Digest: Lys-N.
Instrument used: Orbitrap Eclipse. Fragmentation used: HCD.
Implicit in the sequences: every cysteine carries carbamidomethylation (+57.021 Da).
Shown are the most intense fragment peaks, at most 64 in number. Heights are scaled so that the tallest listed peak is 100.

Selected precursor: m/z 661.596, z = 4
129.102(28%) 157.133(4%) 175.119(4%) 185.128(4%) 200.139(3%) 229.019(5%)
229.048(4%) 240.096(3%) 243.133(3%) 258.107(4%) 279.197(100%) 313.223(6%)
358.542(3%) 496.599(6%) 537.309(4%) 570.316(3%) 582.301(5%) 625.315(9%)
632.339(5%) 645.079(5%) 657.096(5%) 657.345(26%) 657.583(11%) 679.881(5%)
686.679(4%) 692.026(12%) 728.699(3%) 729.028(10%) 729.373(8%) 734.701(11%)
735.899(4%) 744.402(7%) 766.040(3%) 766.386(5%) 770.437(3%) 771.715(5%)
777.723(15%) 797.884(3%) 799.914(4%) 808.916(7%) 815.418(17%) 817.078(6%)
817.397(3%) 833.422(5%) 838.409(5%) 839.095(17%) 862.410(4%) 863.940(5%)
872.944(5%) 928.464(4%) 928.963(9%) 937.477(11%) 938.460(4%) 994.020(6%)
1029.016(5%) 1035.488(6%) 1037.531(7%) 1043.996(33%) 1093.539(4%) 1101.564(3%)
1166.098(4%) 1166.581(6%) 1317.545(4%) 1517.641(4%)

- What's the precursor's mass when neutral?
  2642.355 Da, where the mass equals 4 times (m/z − 1.00728).

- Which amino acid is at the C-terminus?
  The residue is arginine (R).

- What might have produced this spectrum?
    KAIEQSIEQEEGLN[Deamidated]RSSADLRIR | 0.95

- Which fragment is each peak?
  m/z 279.197: y4^2
m/z 1043.996: b19^2
m/z 657.345: b6
m/z 839.095: y22^3
m/z 815.418: y21^3
m/z 777.723: y20^3
m/z 692.026: y18^3
m/z 734.701: y19^3
m/z 937.477: y16^2
m/z 928.963: y16-17^2
m/z 625.315: y16^3
m/z 808.916: y14^2
m/z 1037.531: y18^2
m/z 744.402: y13^2
m/z 994.020: y17^2
m/z 496.599: y13^3
m/z 313.223: b3
m/z 1035.488: b19-17^2
m/z 657.096: precursor-18^4
m/z 582.301: y15^3
m/z 863.940: b15^2
m/z 1029.016: y18-17^2
m/z 679.881: y12^2
m/z 872.944: y15^2
m/z 1166.098: y20^2
m/z 799.914: y14-18^2
m/z 157.133: AI-28 internal
m/z 537.309: y9^2
m/z 258.107: EQ internal
m/z 185.128: AI internal
m/z 735.899: y13-17^2
m/z 928.464: y16-18^2
m/z 175.119: y1
m/z 358.542: y9^3
m/z 770.437: b7
m/z 1101.564: y19^2
m/z 243.133: IE internal
m/z 240.096: EQ-18 internal
m/z 200.139: b2
m/z 570.316: b5

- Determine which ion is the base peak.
  m/z 279.197 represents y4^2, namely the last 4 residues (LRIR), charge 2+.

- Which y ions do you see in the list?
  y1, y4, y9, y12, y13, y14, y15, y16, y17, y18, y19, y20, y21 and y22.

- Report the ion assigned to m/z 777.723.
  The peak at m/z 777.723 is assigned to y20^3, which represents the last 20 residues (EQSIEQEEGLNRSSADLRIR), charge 3+.